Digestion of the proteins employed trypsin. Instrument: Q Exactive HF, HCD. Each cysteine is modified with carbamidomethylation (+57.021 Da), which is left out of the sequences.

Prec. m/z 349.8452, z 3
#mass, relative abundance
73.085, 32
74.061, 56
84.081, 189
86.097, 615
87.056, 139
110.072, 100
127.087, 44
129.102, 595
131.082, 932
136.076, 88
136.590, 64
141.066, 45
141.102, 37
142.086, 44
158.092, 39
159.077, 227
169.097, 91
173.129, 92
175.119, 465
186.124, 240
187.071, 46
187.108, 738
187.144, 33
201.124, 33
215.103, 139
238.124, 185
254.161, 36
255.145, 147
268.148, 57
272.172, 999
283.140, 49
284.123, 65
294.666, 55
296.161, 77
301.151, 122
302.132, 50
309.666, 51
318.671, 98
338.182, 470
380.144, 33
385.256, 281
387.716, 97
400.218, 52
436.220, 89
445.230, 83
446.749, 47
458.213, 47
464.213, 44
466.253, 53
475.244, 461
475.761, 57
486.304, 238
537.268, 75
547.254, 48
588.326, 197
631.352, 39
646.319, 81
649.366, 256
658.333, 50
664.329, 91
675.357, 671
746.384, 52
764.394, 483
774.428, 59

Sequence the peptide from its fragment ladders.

Precursor m/z 349.8452, charge 3+, neutral mass 1046.514 Da.

The y series goes from the C-terminus, and its starting value is water plus a proton (19.018):
y1 175.119: +156.101 = R
y2 338.182: +163.063 = Y
y3 475.244: +137.062 = H
y4 588.326: +113.082 = L/I
y5 675.357: +87.031 = S
y6 774.428: +99.071 = V
Difference between MH+ and the last y ion: 273.09 = a gap that may be S + W (this step gives no order)

Together the steps give {273.09}VSLHYR, with each open stretch written as its mass. I and L are not distinguished.

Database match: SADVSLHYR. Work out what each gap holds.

SAD accounts for the 273.09 gap (calc. 273.096).
The whole peptide comes to 1046.515 Da, against 1046.514 measured.

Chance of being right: 99%
Assignments: 86.10 -> imm L/I, 110.07 -> imm H, 131.08 -> a2+, 136.08 -> imm Y, 141.07 -> b2-H2O+, 158.09 -> y1-NH3+, 159.08 -> b2+, 169.10 -> internal VS-H2O, 173.13 -> internal SL-CO, 175.12 -> y1+, 187.07 -> internal AD, 187.11 -> internal VS, 201.12 -> internal SL, 215.10 -> internal DV, 238.12 -> y3++, 284.12 -> internal DVS-H2O, 294.67 -> y4++, 302.13 -> internal DVS, 338.18 -> y2+, 387.72 -> y6++, 436.22 -> y7-H2O++, 445.23 -> y7++, 458.21 -> y3-NH3+, 475.24 -> y3+, 588.33 -> y4+, 658.33 -> y5-NH3+, 675.36 -> y5+, 774.43 -> y6+
Apparently also in the isolation window: VGKDYTLPR [z=3] - 272.17 -> y2+, 385.26 -> y3+, 400.22 -> b4+, 486.30 -> y4+, 649.37 -> y5+, 664.33 -> b6+, 764.39 -> y6+